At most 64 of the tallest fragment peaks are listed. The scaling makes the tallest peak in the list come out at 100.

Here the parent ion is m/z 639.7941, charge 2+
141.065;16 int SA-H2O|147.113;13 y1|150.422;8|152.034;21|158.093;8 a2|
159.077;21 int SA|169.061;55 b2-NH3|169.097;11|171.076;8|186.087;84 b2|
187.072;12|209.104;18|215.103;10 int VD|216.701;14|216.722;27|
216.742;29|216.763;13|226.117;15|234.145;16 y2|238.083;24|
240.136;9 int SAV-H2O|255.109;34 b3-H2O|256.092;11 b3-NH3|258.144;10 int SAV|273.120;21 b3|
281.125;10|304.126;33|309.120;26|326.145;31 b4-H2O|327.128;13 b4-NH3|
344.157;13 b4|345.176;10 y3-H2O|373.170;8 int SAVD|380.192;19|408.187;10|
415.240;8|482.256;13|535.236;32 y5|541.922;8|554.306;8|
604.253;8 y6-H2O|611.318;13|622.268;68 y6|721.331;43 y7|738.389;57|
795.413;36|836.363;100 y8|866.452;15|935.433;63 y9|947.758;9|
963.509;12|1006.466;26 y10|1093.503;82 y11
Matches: {"GQSAVDVSGDESK": "99%"}
PTMs: none
Monoisotopic mass: 1277.5735 Da
Mass error: +0.1 ppm
Matched intensity: 63%
Bonds covered: 9 of 12
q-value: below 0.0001
Organism: Bos taurus
Precursor neutral mass: 1277.574 Da

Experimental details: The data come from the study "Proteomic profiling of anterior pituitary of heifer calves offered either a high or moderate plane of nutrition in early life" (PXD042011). Species of origin: Bos taurus. The sample: material: anterior pituitary; treatment: high plane of nutrition; time: 21 weeks of age. Digestion: trypsin. Instrument: Q Exactive HF, HCD.